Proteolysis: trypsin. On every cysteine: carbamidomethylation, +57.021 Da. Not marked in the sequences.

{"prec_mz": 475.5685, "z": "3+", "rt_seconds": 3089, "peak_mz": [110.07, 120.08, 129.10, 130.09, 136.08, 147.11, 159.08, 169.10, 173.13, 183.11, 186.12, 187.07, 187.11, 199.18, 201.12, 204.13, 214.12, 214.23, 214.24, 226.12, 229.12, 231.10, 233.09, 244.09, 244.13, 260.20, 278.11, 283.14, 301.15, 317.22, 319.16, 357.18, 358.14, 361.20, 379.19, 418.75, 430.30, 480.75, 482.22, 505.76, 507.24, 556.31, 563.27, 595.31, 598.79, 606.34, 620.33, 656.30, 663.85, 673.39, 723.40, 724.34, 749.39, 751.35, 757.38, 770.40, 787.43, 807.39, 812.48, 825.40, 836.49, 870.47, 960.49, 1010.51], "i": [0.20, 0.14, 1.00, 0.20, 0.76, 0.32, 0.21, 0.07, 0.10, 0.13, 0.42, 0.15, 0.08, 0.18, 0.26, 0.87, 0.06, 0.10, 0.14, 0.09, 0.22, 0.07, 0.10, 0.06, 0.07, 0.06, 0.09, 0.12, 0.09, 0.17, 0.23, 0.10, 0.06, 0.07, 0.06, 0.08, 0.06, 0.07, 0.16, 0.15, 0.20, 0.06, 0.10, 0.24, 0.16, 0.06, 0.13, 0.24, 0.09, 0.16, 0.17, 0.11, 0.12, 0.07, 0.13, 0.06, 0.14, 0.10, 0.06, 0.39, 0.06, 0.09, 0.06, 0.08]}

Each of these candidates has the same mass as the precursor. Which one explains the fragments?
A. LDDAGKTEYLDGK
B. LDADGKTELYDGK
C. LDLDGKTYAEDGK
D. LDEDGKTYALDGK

Candidate B. Totals of matched b and y ions: 11 for A, 13 for B, 6 for C and 6 for D.

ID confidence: very high, 99%
Peaks accounted for: y1-H2O (129.10), y1-NH3 (130.09), Y immonium (136.08), y1 (147.11), DA-CO internal (159.08), y2-H2O (186.12), DA internal (187.07), y2-NH3 (187.11), a2 (201.12), y2 (204.13), b2 (229.12), TE internal (231.10), ADG internal (244.09), y3-H2O (301.15), y3 (319.16), y4 (482.22), y9^2 (505.76), TELY internal (507.24), y10^2 (563.27), y5 (595.31), y11^2 (598.79), y12^2 (656.30), y6 (724.34), y7-H2O (807.39), y7 (825.40), y9 (1010.51)